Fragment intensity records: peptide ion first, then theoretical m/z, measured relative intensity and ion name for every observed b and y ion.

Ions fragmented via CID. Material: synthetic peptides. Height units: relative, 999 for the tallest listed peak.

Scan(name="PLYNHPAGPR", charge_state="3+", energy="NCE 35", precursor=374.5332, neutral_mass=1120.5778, productMz=np.array([175.119, 211.144, 249.145, 272.172, 313.158, 317.675, 329.193, 361.685, 397.203, 400.230, 425.714, 456.228, 474.240, 488.250, 497.283, 512.770, 625.309, 634.342]), RelativeIntensity=np.array([30, 120, 999, 20, 150, 80, 150, 40, 40, 180, 20, 639, 30, 60, 360, 559, 190, 40]), ion=["y1", "b2", "y5++", "y2", "b5++", "y6++", "y3", "b6++", "b7++", "y4", "b8++", "y8++", "b9++", "b4", "y5", "y9++", "b5", "y6"])

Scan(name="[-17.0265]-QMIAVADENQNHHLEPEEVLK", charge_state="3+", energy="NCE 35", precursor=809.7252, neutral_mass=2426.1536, productMz=np.array([356.164, 427.201, 526.269, 597.307, 667.793, 672.849, 714.403, 736.323, 792.865, 793.900, 843.446, 857.386, 858.421, 915.935, 951.453, 956.530, 970.434, 1000.987, 1034.955, 1036.506, 1084.489, 1093.589, 1141.031]), RelativeIntensity=np.array([150, 200, 80, 20, 110, 10, 50, 20, 20, 70, 40, 30, 130, 280, 999, 20, 10, 230, 30, 120, 40, 20, 60]), ion=["b3", "b4", "b5", "b6", "b12++", "y11++", "y6", "b13++", "b14++", "y13++", "y7", "b15++", "y14++", "y15++", "y16++", "y8", "b17++", "y17++", "b18++", "y18++", "b19++", "y9", "b20++"])

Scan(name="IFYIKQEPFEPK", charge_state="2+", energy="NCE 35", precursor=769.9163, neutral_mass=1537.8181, productMz=np.array([244.166, 373.208, 397.234, 424.223, 501.766, 510.282, 520.277, 537.307, 558.308, 583.816, 617.329, 639.840, 648.337, 665.402, 696.864, 713.374, 746.372, 793.461, 874.430, 922.503, 1002.525, 1019.556, 1278.673, 1295.667, 1392.720]), RelativeIntensity=np.array([57, 34, 114, 148, 57, 170, 999, 114, 45, 45, 114, 284, 23, 57, 114, 204, 284, 34, 79, 45, 204, 250, 34, 170, 57]), ion=["y2", "y3", "b6++", "b3", "y8++", "b8++", "y4", "b4", "y9++", "b9++", "y5", "y10++", "b10++", "b5", "b11++", "y11++", "y6", "b6", "y7", "b7", "y8", "b8", "y10", "b10", "b11"])

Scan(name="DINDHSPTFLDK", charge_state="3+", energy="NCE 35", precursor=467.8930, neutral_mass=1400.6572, productMz=np.array([229.118, 261.650, 262.140, 341.643, 343.161, 360.700, 375.224, 440.693, 458.188, 472.745, 514.228, 522.292, 587.280, 595.247, 623.340, 628.283, 682.279, 720.393, 807.425]), RelativeIntensity=np.array([290, 10, 20, 20, 20, 60, 40, 50, 10, 30, 20, 130, 999, 20, 40, 10, 20, 50, 20]), ion=["b2", "y4++", "y2", "b6++", "b3", "y6++", "y3", "b8++", "b4", "y8++", "b9++", "y4", "y10++", "b5", "y5", "b11++", "b6", "y6", "y7"])

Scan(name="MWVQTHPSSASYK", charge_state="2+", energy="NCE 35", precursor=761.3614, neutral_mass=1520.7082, productMz=np.array([310.176, 318.127, 392.184, 397.208, 417.195, 468.245, 489.238, 545.254, 553.267, 555.277, 602.801, 642.309, 646.302, 688.309, 695.841, 739.362, 783.361, 876.421, 880.413, 967.445, 977.469, 1054.477, 1105.527, 1125.515, 1204.596, 1212.547, 1375.610, 1390.675]), RelativeIntensity=np.array([30, 240, 20, 50, 110, 30, 30, 50, 30, 50, 490, 60, 80, 20, 150, 999, 260, 420, 10, 30, 460, 20, 260, 50, 240, 60, 80, 10]), ion=["y2", "b2", "b6++", "y3", "b3", "y4", "y9++", "b4", "y10++", "y5", "y11++", "y6", "b5", "b12++", "y12++", "y7", "b6", "y8", "b7", "b8", "y9", "b9", "y10", "b10", "y11", "b11", "b12", "y12"])

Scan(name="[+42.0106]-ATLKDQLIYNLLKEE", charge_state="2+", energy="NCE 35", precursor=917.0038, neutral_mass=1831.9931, productMz=np.array([277.103, 328.187, 405.198, 406.729, 454.740, 456.282, 463.271, 518.282, 544.803, 571.309, 601.824, 631.366, 658.366, 699.367, 714.909, 745.409, 753.414, 778.956, 809.956, 812.451, 843.477, 860.480, 908.472, 925.535, 1021.556, 1088.599, 1134.641, 1202.642, 1262.699, 1315.726, 1377.726, 1428.810, 1505.821, 1556.905]), RelativeIntensity=np.array([10, 90, 500, 30, 10, 20, 10, 260, 40, 300, 130, 170, 619, 210, 70, 400, 180, 70, 140, 390, 999, 280, 569, 250, 300, 200, 150, 200, 190, 290, 380, 310, 130, 60]), ion=["y2", "b3", "y3", "b7++", "y7++", "b4", "b8++", "y4", "b9++", "b5", "b10++", "y5", "b11++", "b6", "b12++", "y6", "y12++", "b13++", "y13++", "b7", "b14++", "y14++", "y7", "b8", "y8", "b9", "y9", "b10", "y10", "b11", "y11", "b12", "y12", "b13"])

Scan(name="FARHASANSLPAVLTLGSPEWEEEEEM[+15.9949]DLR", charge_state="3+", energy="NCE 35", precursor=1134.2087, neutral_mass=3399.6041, productMz=np.array([375.214, 403.230, 404.679, 428.215, 469.200, 471.731, 512.273, 528.273, 533.721, 550.265, 576.799, 583.310, 598.243, 612.318, 661.852, 670.342, 679.308, 691.282, 718.394, 741.379, 755.804, 768.918, 804.330, 808.351, 825.460, 847.846, 853.970, 855.422, 876.357, 897.487, 932.899, 937.393, 942.454, 946.013, 983.423, 1010.534, 1039.965, 1055.538, 1066.436, 1089.499, 1103.574, 1152.591, 1168.095, 1173.544, 1195.478, 1223.628, 1230.086, 1232.616, 1273.602, 1297.138, 1322.696, 1361.659, 1366.142, 1381.558, 1409.658, 1426.180, 1435.781, 1499.698, 1510.600, 1513.706, 1536.828, 1557.211, 1591.757, 1607.653, 1613.754, 1627.275, 1649.912, 1694.685, 1706.934, 1751.707, 1793.966, 1864.791, 1965.838]), RelativeIntensity=np.array([20, 30, 10, 20, 10, 40, 60, 90, 10, 90, 20, 40, 40, 180, 360, 30, 70, 40, 460, 80, 40, 120, 410, 150, 599, 170, 250, 120, 90, 999, 350, 210, 100, 140, 20, 240, 130, 779, 270, 190, 629, 20, 50, 340, 180, 120, 40, 80, 50, 60, 170, 120, 40, 250, 50, 140, 130, 40, 80, 40, 40, 410, 30, 789, 90, 20, 70, 230, 40, 470, 120, 70, 90]), ion=["b3", "y3", "y6++", "b8++", "y7++", "b9++", "b4", "b10++", "y8++", "y4", "b11++", "b5", "y9++", "b12++", "b13++", "b6", "y5", "y10++", "b14++", "b7", "y11++", "b15++", "y12++", "y6", "b16++", "y13++", "b17++", "b8", "y14++", "b18++", "y15++", "y7", "b9", "b19++", "y16++", "b20++", "y17++", "b10", "y8", "y18++", "b21++", "b11", "b22++", "y20++", "y9", "b12", "y21++", "b23++", "y22++", "b24++", "b13", "b25++", "y24++", "y10", "y25++", "b26++", "b14", "b27++", "y11", "y27++", "b15", "b28++", "y28++", "y12", "b29++", "y29++", "b16", "y13", "b17", "y14", "b18", "y15", "y16"])

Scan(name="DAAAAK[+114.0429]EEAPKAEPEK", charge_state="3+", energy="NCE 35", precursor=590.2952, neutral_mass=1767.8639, productMz=np.array([187.071, 258.108, 276.155, 329.146, 351.195, 373.208, 386.185, 400.183, 435.240, 450.707, 486.225, 499.761, 502.251, 534.751, 564.283, 573.288, 642.321, 685.352, 698.839, 701.383, 720.870, 747.365, 756.389, 771.363, 791.907, 798.436, 811.886, 827.426, 869.473, 900.406, 971.443, 998.515, 1068.496, 1127.558]), RelativeIntensity=np.array([50, 80, 10, 50, 20, 80, 10, 150, 140, 10, 30, 120, 30, 30, 360, 70, 50, 490, 50, 20, 999, 30, 909, 40, 250, 30, 40, 70, 10, 30, 20, 10, 20, 10]), ion=["b2", "b3", "y2", "b4", "y6++", "y3", "b7++", "b5", "y8++", "b8++", "b9++", "y9++", "y4", "b10++", "y10++", "y5", "b6", "y11++", "b13++", "y6", "y12++", "b14++", "y13++", "b7", "y14++", "y7", "b15++", "y15++", "y8", "b8", "b9", "y9", "b10", "y10"])

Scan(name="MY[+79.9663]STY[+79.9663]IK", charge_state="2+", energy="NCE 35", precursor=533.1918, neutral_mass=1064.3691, productMz=np.array([260.197, 302.641, 346.157, 375.077, 462.109, 467.672, 503.227, 563.157, 604.274, 691.306, 806.187, 919.271, 934.336]), RelativeIntensity=np.array([110, 50, 80, 509, 170, 70, 270, 60, 230, 999, 90, 140, 470]), ion=["y2", "y4++", "y5++", "b2", "b3", "y6++", "y3", "b4", "y4", "y5", "b5", "b6", "y6"])

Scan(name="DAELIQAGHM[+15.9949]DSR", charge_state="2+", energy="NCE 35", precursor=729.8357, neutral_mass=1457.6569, productMz=np.array([262.151, 316.114, 377.178, 429.198, 515.740, 524.213, 542.282, 572.282, 636.804, 642.780, 661.272, 670.341, 672.322, 718.294, 741.378, 789.331, 798.399, 917.389, 935.458, 1030.474, 1082.494, 1143.557, 1197.521]), RelativeIntensity=np.array([768, 359, 51, 640, 154, 205, 256, 256, 154, 26, 256, 102, 205, 768, 102, 717, 51, 999, 154, 384, 77, 51, 948]), ion=["y2", "b3", "y3", "b4", "y9++", "y4", "b5", "y10++", "y11++", "b12++", "y5", "b6", "y12++", "y6", "b7", "y7", "b8", "y8", "b9", "y9", "b10", "y10", "b11"])

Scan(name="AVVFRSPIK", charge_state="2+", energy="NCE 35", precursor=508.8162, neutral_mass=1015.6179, productMz=np.array([147.113, 171.113, 260.197, 270.181, 357.250, 374.229, 379.221, 423.763, 444.282, 473.298, 573.351, 600.383, 660.383, 747.451, 757.436, 846.520, 870.520]), RelativeIntensity=np.array([50, 150, 20, 70, 50, 90, 40, 999, 90, 190, 110, 120, 100, 470, 10, 539, 649]), ion=["y1", "b2", "y2", "b3", "y3", "y6++", "b7++", "y7++", "y4", "y8++", "b5", "y5", "b6", "y6", "b7", "y7", "b8"])

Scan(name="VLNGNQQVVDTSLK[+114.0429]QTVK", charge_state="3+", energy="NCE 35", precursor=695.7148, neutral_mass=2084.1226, productMz=np.array([213.160, 246.181, 327.203, 347.229, 359.216, 384.224, 415.758, 459.274, 475.287, 498.267, 509.798, 567.312, 616.846, 626.326, 666.380, 717.425, 730.409, 754.384, 794.439, 805.928, 830.509, 851.460, 853.453, 869.958, 879.971, 917.541, 920.482, 936.992, 952.521, 970.016, 993.534, 1018.589, 1067.548, 1133.616, 1232.684, 1331.753]), RelativeIntensity=np.array([80, 20, 50, 40, 20, 10, 50, 40, 90, 20, 160, 150, 90, 30, 140, 240, 50, 30, 60, 30, 90, 160, 60, 20, 340, 100, 130, 999, 60, 40, 130, 50, 30, 80, 50, 10]), ion=["b2", "y2", "b3", "y3", "y5++", "b4", "y6++", "y7++", "y4", "b5", "y8++", "y9++", "y10++", "b6", "y11++", "y5", "y12++", "b7", "y13++", "b14++", "y6", "y14++", "b8", "b15++", "y15++", "y7", "b16++", "y16++", "b9", "b17++", "y17++", "y8", "b10", "y9", "y10", "y11"])

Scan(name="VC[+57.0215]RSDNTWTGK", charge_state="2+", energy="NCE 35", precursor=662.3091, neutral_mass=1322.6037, productMz=np.array([204.134, 260.106, 305.182, 416.207, 417.182, 491.261, 503.239, 510.222, 532.760, 560.746, 589.256, 592.309, 612.775, 618.266, 706.352, 732.309, 821.379, 833.357, 908.411, 1019.436, 1064.512, 1120.484, 1177.505]), RelativeIntensity=np.array([67, 44, 222, 89, 22, 178, 89, 111, 111, 266, 89, 111, 266, 999, 488, 133, 67, 222, 89, 400, 67, 311, 200]), ion=["y2", "b2", "y3", "b3", "b7++", "y4", "b4", "b8++", "y9++", "b9++", "b10++", "y5", "y10++", "b5", "y6", "b6", "y7", "b7", "y8", "b8", "y9", "b9", "b10"])